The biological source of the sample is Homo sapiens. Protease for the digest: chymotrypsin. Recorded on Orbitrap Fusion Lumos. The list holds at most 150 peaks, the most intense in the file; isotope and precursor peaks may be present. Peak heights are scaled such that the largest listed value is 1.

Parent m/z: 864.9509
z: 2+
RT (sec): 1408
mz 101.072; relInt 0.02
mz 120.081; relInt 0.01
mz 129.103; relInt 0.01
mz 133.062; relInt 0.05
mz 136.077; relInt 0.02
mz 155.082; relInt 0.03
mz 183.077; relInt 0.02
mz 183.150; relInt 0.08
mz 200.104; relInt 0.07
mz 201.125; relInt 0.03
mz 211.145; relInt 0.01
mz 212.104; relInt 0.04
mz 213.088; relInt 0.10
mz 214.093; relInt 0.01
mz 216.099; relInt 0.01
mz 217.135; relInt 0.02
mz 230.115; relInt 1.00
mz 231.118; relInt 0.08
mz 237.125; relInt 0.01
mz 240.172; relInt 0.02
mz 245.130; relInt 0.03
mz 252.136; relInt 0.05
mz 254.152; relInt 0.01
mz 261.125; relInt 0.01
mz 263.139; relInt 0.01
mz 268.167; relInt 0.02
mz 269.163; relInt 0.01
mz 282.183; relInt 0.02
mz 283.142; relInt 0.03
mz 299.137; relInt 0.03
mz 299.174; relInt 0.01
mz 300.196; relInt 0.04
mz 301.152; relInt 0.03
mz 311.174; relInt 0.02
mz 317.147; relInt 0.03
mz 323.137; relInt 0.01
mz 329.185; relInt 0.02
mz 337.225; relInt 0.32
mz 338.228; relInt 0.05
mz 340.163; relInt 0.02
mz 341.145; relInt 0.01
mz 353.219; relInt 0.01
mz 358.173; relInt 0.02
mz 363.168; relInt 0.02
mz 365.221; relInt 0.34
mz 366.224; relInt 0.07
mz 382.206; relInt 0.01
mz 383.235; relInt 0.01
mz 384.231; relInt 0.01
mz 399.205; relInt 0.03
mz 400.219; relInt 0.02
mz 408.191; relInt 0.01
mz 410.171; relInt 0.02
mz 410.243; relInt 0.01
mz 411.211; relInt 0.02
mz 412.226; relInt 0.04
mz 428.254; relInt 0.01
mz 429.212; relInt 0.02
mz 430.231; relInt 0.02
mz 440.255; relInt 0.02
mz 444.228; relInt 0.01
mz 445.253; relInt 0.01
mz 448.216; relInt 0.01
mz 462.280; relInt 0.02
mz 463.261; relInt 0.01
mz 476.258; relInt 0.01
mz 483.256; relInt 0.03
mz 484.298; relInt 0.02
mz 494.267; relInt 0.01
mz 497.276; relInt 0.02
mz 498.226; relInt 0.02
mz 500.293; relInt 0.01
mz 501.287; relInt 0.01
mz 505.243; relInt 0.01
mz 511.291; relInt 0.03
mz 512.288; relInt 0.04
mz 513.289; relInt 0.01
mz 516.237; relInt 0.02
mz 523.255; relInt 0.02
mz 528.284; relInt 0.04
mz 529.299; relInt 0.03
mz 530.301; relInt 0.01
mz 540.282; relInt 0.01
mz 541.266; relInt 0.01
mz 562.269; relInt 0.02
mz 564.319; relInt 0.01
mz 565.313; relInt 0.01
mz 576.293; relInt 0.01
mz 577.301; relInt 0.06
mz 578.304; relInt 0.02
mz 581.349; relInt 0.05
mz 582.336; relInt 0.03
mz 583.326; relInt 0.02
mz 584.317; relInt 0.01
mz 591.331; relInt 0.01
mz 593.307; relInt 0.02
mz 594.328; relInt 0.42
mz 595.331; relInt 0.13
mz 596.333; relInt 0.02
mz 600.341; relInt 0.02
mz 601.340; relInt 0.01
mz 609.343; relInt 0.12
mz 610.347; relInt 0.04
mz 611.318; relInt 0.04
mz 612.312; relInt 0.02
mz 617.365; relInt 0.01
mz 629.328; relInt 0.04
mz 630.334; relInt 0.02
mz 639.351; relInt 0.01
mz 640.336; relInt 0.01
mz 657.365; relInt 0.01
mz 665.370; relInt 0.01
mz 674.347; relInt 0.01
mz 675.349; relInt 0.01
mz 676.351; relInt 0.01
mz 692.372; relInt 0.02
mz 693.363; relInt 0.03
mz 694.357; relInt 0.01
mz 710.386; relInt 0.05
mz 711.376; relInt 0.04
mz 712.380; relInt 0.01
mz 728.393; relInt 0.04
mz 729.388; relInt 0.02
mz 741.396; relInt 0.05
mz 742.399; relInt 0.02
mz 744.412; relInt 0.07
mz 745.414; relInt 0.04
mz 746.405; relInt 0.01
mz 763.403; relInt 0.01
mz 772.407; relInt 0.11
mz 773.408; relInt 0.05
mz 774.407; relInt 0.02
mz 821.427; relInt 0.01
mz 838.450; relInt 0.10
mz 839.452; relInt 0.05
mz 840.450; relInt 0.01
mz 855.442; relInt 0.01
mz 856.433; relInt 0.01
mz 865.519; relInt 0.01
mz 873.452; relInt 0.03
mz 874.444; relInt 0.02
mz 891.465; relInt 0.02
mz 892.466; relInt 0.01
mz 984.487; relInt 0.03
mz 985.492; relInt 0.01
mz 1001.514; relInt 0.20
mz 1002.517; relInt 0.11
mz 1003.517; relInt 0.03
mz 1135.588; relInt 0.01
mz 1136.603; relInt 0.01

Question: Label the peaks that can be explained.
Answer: 133.062 = y1 +N, 230.115 = y2 +P, 440.255 = y4 +PI, 497.276 = y5 +G, 594.328 = y6 +P, 741.396 = y7 +F, 838.450 = y8 +P, 1001.514 = y9 +Y, 200.104 = b2 +AQ, 301.152 = b3 +T, 429.212 = b4 +Q, 629.328 = b6 +SL, 728.393 = b7 +V, 891.465 = b8 +Y, 1135.588 = b10 +PF, 212.104 = y2-H2O, 213.088 = y2-NH3, 577.301 = y6-NH3, 821.427 = y8-NH3, 984.487 = y9-NH3, 183.077 = b2-NH3, 283.142 = b3-H2O, 611.318 = b6-H2O, 710.386 = b7-H2O, 711.376 = b7-NH3, 873.452 = b8-H2O, 601.340 = a6, 155.082 = int(PG), 183.150 = int(PI-CO), 201.125 = int(SL), 211.145 = int(PI), 216.099 = int(QS), 217.135 = int(PF-CO), 245.130 = int(PF), 252.136 = int(PGP), 261.125 = int(YP), 263.139 = int(VY), 268.167 = int(GPI), 282.183 = int(SLV-H2O), 299.137 = int(TQS-H2O), 300.196 = int(SLV), 311.174 = int(QSL-H2O), 317.147 = int(TQS), 329.185 = int(QSL), 340.163 = int(QTQ-H2O), 358.173 = int(QTQ), 365.221 = int(PGPI), 399.205 = int(PFPG), 408.191 = int(YPF), 428.254 = int(QSLV), 430.231 = int(TQSL), 462.280 = int(PGPIP), 463.261 = int(SLVY), 505.243 = int(YPFP), 609.343 = int(PFPGPI), 101.072 = Imm-Q, 120.081 = Imm-F, 136.077 = Imm-Y, 214.093 = y2-NH3 M+1, 231.118 = y2 M+1, 366.224 = int(PGPI) M+1, 578.304 = y6-NH3 M+1, 595.331 = y6 M+1, 596.333 = y6 M+2, 610.347 = int(PFPGPI) M+1, 612.312 = b6-H2O M+1, 630.334 = b6 M+1, 712.380 = b7-NH3 M+1, 729.388 = b7 M+1, 742.399 = y7 M+1, 839.452 = y8 M+1, 840.450 = y8 M+2, 874.444 = b8-H2O M+1, 892.466 = b8 M+1, 985.492 = y9-NH3 M+1, 1002.517 = y9 M+1, 1003.517 = y9 M+2, 1136.603 = b10 M+1

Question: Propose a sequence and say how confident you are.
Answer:
1. AQTQSLVYPFPGPIPN [very high]

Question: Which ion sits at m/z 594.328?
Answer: The ion y6 accounts for m/z 594.328: the last 6 residues (PGPIPN), charge 1+.

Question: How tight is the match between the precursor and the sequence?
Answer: A theoretical m/z of 864.9514 puts the error at -0.6 ppm.

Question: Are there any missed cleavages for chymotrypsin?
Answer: 1 left uncut: after L6.

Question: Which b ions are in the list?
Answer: b2, b3, b4, b6, b7, b8 and b10.